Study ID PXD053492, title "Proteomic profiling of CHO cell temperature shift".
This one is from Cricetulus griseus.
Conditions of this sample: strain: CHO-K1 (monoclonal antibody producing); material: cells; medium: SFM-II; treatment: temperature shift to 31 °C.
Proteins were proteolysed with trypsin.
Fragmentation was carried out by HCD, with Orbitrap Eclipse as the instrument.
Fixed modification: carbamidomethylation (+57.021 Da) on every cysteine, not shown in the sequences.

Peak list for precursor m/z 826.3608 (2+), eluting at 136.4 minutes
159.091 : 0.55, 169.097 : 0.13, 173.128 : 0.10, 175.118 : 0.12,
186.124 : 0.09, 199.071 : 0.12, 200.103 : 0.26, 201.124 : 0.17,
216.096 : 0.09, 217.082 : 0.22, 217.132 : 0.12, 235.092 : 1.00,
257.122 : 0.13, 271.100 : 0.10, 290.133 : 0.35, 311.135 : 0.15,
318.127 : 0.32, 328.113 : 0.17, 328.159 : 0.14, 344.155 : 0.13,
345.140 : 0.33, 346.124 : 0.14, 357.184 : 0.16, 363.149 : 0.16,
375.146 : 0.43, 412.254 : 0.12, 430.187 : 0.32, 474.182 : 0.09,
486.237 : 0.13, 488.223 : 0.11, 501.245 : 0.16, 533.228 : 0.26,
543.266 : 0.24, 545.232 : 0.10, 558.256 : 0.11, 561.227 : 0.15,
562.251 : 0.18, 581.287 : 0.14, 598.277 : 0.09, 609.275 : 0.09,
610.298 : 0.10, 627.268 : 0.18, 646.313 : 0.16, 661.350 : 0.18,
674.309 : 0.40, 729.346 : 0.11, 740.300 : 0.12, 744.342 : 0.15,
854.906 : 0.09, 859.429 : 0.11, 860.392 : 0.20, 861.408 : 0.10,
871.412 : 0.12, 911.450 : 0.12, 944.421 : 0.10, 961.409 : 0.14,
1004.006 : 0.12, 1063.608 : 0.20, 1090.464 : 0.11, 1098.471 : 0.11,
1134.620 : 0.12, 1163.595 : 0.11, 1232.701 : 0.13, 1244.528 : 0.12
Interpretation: MWGWLWTEAGAQSE (very strong)
Elemental formula: C76H102N18O22S
Calculated mass: 1650.7137 Da
Mass error: -4.0 ppm
Bond coverage: 8 of 13
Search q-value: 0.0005
Marked peaks: 159.091 [W immonium], 200.103 [AQ internal], 216.096 [QS internal], 217.082 [y2-H2O], 235.092 [y2], 257.122 [GAQ internal], 290.133 [a2], 318.127 [b2], 328.159 [AGAQ internal], 344.155 [GAQS internal], 345.140 [y3-H2O], 346.124 [y3-NH3], 363.149 [y3], 375.146 [b3], 430.187 [WGW internal], 474.182 [y5-NH3], 533.228 [a4], 543.266 [WGWL internal], 561.227 [b4], 562.251 [y6], 646.313 [a5], 674.309 [b5], 860.392 [b6], 1090.464 [b8]